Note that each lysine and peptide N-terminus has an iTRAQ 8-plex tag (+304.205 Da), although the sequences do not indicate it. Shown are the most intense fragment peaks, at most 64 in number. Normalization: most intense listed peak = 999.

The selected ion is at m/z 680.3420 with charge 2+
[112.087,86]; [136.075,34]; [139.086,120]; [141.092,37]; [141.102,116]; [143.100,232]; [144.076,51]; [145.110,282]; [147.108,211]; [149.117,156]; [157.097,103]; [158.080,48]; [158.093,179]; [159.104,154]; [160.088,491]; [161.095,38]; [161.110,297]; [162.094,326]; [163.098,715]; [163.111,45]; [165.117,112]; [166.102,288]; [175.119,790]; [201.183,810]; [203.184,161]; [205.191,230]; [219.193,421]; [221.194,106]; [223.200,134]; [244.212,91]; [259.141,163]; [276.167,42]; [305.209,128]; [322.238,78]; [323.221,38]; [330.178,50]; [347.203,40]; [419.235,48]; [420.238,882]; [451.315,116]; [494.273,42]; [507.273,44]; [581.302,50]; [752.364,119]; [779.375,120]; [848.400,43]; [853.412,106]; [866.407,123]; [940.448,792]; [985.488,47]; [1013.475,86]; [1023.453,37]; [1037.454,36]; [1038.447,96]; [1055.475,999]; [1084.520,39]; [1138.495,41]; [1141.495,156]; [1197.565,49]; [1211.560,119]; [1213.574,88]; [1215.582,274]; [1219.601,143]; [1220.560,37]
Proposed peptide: DSTGNSFATR
Match confidence: 99%
Competing matches: n/a
PTMs: only the fixed ones; Theoretical neutral mass: 1358.6733 Da; Protein match: 40S ribosomal protein S4 (A0A3Q1EM41); Species: Acanthochromis polyacanthus; Observed mass: 1358.669 Da
Interpreted peaks: y_1 = 175.119, y_2 = 276.167, y_3 = 347.203, y_4 = 494.273, y_5 = 581.302, y_7 = 752.364, y_8 = 853.412, y_9 = 940.448, b_1 = 420.238, b_2 = 507.273, b_5 = 779.375, b_6 = 866.407, b_7 = 1013.475, b_8 = 1084.520, y_1-NH3 = 158.093, y_2-NH3 = 259.141, y_3-NH3 = 330.178, b_6-H2O = 848.400, a_7 = 985.488, immonium R-NH3 = 112.087, whole tag = 305.209

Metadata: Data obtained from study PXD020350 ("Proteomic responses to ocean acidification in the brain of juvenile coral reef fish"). The specimen is from Acanthochromis polyacanthus. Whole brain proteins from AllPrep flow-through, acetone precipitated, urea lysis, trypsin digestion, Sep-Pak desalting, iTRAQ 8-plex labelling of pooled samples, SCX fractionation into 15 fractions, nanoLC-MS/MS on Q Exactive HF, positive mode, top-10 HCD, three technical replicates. Sample details: material: whole brain; time: juvenile, 5 weeks old; extract: protein, tryptic peptides, SCX fractionated; mixed channels: control and elevated CO2 (short-term, long-term, inter-generational) for sensitive and tolerant parental phenotypes. Proteins were cut into peptides with trypsin. Measurements were performed with Q Exactive HF as the instrument.